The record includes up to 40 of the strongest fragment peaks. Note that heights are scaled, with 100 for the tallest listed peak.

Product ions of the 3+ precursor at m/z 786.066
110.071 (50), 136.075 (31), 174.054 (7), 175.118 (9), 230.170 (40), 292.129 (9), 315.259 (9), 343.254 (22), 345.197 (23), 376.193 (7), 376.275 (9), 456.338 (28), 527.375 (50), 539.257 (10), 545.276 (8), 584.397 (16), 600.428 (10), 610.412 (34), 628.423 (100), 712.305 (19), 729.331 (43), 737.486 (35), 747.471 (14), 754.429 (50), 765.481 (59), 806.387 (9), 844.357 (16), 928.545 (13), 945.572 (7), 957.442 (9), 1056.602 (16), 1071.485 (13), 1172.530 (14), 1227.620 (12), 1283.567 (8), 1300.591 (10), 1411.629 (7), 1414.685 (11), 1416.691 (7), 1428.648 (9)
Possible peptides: {"[+229.1629]-LLATHYQQTNLDW[+3.9949]YNSR": 0.90}
Calculated mass: 2355.1810 Da
Intensity explained: 81%
Bonds covered: 15 of 16
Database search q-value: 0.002
Neutral mass: 2355.176 Da
Stretches of unproven order: N15-S16
Annotation:
imm H 110.071
imm Y 136.075
y_1 175.118
whole tag 230.170
internal-YQ 292.129
a_1 315.259
b_1 343.254
y_3 376.193
b_2 456.338
b_3 527.375
y_4 539.257
a_4 600.428
b_4-18 610.412
b_4 628.423
y_5-17 712.305
y_5 729.331
a_5 737.486
b_5-18 747.471
b_5 765.481
y_6 844.357
b_6 928.545
y_7 957.442
b_7 1056.602
y_8 1071.485
y_9 1172.530
y_10-17 1283.567
y_10 1300.591
y_11-17 1411.629
y_11 1428.648

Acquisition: For digestion, trypsin was used. Measured on Orbitrap Fusion Lumos.